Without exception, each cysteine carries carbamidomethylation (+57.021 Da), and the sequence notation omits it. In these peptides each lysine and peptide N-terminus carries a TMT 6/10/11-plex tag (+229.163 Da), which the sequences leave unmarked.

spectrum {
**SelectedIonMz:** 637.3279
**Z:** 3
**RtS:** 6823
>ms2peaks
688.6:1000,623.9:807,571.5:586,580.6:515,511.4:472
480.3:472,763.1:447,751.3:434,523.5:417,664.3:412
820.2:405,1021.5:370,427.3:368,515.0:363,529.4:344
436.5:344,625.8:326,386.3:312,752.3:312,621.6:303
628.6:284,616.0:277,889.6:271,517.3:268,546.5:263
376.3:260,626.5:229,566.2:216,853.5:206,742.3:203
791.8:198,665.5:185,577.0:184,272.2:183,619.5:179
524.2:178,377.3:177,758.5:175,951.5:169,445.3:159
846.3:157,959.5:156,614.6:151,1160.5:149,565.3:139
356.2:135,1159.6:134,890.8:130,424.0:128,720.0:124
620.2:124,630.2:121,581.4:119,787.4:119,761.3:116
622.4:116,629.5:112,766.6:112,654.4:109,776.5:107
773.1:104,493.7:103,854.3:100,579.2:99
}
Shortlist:
1) LSGM(ox)PDLSLSFMNPR | 0.99
Modified residues: oxidation on M4
Formula: C80[13C]4H137N20[15N]O25S2
Explained intensity: 46%
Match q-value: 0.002
Protein match: AP-3 complex subunit mu-1 (AP3M1, Q9Y2T2)
Organism: Homo sapiens
Residues whose order the peaks leave open: L1-D6, S8-L9, P14-R15
Assignments: 272.2 = y2, 376.3 = y6^2+, 386.3 = y3, 424.0 = y7-H2O^2+ or b6^2+, 480.3 = b7^2+, 515.0 = b8-H2O^2+, 517.3 = y4, 571.5 = b9-H2O^2+, 580.6 = b9^2+, 623.9 = b10^2+, 664.3 = y5, 665.5 = y5 isotope, 688.6 = b11-H2O^2+, 751.3 = y6, 763.1 = b12^2+, 820.2 = b13^2+, 846.3 = b6, 951.5 = y8, 959.5 = b7, 1159.6 = b9

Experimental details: The origin of the sample is Homo sapiens. The sample: fraction: 18. Proteins were proteolysed with trypsin. Setup: Orbitrap Fusion Lumos, CID. Low-resolution MS/MS; allow 0.5 m/z on fragment masses.